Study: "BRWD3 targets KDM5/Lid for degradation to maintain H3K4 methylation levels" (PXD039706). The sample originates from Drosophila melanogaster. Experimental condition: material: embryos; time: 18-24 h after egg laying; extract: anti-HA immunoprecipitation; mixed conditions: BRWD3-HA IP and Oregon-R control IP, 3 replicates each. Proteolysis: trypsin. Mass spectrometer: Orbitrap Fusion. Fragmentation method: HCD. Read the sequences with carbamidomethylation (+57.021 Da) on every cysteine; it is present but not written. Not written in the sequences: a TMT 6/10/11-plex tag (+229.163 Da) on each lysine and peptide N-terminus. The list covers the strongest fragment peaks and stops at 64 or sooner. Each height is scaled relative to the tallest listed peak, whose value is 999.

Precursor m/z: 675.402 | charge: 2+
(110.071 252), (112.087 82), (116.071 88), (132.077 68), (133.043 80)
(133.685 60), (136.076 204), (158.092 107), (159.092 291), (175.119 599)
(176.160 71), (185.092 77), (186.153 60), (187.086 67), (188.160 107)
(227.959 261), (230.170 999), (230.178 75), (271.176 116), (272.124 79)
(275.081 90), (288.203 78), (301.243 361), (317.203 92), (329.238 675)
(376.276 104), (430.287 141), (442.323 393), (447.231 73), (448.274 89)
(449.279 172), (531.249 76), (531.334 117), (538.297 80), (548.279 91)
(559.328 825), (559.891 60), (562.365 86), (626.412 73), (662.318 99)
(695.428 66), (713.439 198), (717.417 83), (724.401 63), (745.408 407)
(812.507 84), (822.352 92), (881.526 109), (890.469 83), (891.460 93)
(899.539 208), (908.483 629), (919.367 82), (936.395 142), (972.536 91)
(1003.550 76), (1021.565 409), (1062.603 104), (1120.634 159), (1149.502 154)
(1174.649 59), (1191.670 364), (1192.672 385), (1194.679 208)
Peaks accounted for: y(1)+ (175.119) | y(2)+ (288.203) | y(4)+ (538.297) | y(6)+ (724.401) | y(8)+ (908.483) | y(9)+ (1021.565) | b(1)+ (329.238) | b(2)+ (442.323) | b(4)+ (626.412) | b(5)+ (713.439) | b(6)+ (812.507) | b(7)+ (899.539) | b(8)+ (1062.603) | y(1)-NH3+ (158.092) | y(2)-NH3+ (271.176) | y(8)-H2O+ (890.469) | y(8)-NH3+ (891.460) | y(9)-H2O+ (1003.550) | b(5)-H2O+ (695.428) | b(7)-H2O+ (881.526) | a(1)+ (301.243) | int(PS) (185.092) | int(PSS) (272.124) | R-NH3 immonium (112.087) | Y immonium (136.076) | tag ion (230.170)
Proposed peptide: VLPSSVSYLR
Reliability: almost certain, 99%
Not ruled out: n/a
Elemental formula: C59[13C]4H105N14[15N]O17
Theoretical neutral mass: 1348.7917 Da
Explained intensity: 51%
Bonds covered: 8 of 9
From protein: Acyl-coenzyme A oxidase (Dmel\CG4586, Q9W3U0)
Position in protein: 468-477
Taxon: Drosophila melanogaster
Observed mass: 1348.789 Da
Order taken from the database: P3-S4